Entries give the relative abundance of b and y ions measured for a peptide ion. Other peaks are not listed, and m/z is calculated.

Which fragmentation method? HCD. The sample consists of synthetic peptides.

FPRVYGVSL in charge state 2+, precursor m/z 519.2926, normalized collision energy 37
132.102	65	y1
219.134	84	y2
245.128	1	b2
360.695	1	b6^2+
401.230	14	b3
453.745	1	b8^2+
500.298	6	b4
663.361	8	b5
720.383	100	b6
793.457	4	y7
819.451	39	b7
890.509	8	y8
906.483	13	b8

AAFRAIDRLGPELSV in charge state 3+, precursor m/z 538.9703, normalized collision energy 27
118.086	20	y1
143.081	1	b2
205.118	32	y2
318.202	1	y3
451.254	1	b8^2+
507.796	1	b9^2+
536.307	4	b10^2+
584.833	1	b11^2+
585.330	1	y11^2+
649.354	79	b12^2+
705.896	100	b13^2+
736.915	1	y13^2+
745.399	2	b7
749.412	85	b14^2+
772.433	1	y14^2+

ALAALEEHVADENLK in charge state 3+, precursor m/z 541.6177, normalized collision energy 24
147.113	2	y1
185.128	19	b2
256.166	6	b3
260.197	1	y2
327.203	2	b4
374.240	1	y3
440.287	1	b5
463.241	1	y8^2+
503.282	2	y4
527.762	2	y9^2+
592.283	5	y10^2+
618.309	1	y5
648.825	15	y11^2+
684.344	23	y12^2+
689.346	3	y6
719.862	100	y13^2+
776.404	2	y14^2+
788.415	2	y7
925.474	2	y8
1054.516	1	y9
1183.559	1	y10